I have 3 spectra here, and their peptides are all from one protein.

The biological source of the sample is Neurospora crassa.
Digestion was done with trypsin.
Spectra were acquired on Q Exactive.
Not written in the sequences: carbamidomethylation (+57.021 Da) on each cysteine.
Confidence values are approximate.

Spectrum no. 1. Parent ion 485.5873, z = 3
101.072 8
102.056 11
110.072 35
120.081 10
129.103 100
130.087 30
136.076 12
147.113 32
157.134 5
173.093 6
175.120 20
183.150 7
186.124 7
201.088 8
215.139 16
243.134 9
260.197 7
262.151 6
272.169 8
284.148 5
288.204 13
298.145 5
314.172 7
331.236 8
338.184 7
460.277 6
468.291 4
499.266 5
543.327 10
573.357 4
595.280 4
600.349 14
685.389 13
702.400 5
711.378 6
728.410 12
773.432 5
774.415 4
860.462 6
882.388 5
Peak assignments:
147.113  y1 +K
260.197  y2 +L
331.236  y3 +A
460.277  y4 +E
573.357  y5 +I
702.400  y6 +E
773.432  y7 +A
860.462  y8 +S
499.266  y9^2 +H
595.280  b5
298.145  b5^2
882.388  b8 +SAE
129.103  y1-H2O
130.087  y1-NH3
685.389  y6-NH3
314.172  int. AEI
102.056  immonium E
110.072  immonium H
Putative IDs:
1. AKEEHSAEIEALK, near certain

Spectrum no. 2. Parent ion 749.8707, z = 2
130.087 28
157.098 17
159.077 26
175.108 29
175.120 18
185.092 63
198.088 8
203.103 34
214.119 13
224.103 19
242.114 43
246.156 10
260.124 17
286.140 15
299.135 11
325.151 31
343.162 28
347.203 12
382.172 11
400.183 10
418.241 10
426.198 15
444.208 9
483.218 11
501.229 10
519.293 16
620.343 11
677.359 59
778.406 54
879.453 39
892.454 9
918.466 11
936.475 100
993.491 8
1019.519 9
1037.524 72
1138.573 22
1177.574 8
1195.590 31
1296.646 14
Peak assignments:
175.120  y1 +R
246.156  y2 +A
347.203  y3 +T
418.241  y4 +A
519.293  y5 +T
620.343  y6 +T
677.359  y7 +G
778.406  y8 +T
879.453  y9 +T
936.475  y10 +G
1037.524  y11 +T
1138.573  y12 +T
1195.590  y13 +G
1296.646  y14 +T
203.103  b2 +TT
918.466  y10-H2O
1019.519  y11-H2O
1177.574  y13-H2O
185.092  b2-H2O
286.140  b3-H2O
343.162  b4-H2O
444.208  b5-H2O
175.108  a2
159.077  int. TG
242.114  int. TTG-H2O
260.124  int. TTG
Putative IDs:
1. TTTGTTGTTGTTATAR, near certain

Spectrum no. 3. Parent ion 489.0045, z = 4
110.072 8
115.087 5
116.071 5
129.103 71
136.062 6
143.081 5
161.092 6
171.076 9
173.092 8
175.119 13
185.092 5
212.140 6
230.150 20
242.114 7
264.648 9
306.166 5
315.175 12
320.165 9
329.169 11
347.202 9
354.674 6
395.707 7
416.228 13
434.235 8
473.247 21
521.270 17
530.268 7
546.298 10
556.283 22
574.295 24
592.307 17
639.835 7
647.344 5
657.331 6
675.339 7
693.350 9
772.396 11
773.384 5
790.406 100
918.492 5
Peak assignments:
175.119  y1 +R
347.202  y3 +AT
434.235  y4 +S
521.270  y5 +S
592.307  y6 +A
693.350  y7 +T
790.406  y8 +P
395.707  y8^2
918.492  y9 +K
639.835  y13^2
315.175  b3 +RSA
416.228  b4 +T
473.247  b5 +G
574.295  b6 +T
675.339  b7 +T
772.396  y8-H2O
773.384  y8-NH3
556.283  b6-H2O
657.331  b7-H2O
329.169  b7-H2O^2
546.298  a6
647.344  a7
173.092  int. AT
212.140  int. TK-H2O
230.150  int. TK
Putative IDs:
1. RSATGTTSTATKPTASSATR, near certain

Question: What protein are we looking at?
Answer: ELK domain-containing protein (NCU04826, Q7S6K9).

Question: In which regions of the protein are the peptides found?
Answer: TTTGTTGTTGTTATAR (100-115), RSATGTTSTATKPTASSATR (116-135), AKEEHSAEIEALK (451-463).

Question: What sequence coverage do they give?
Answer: The peptides include 49 of the 1422 residues of the protein (3%).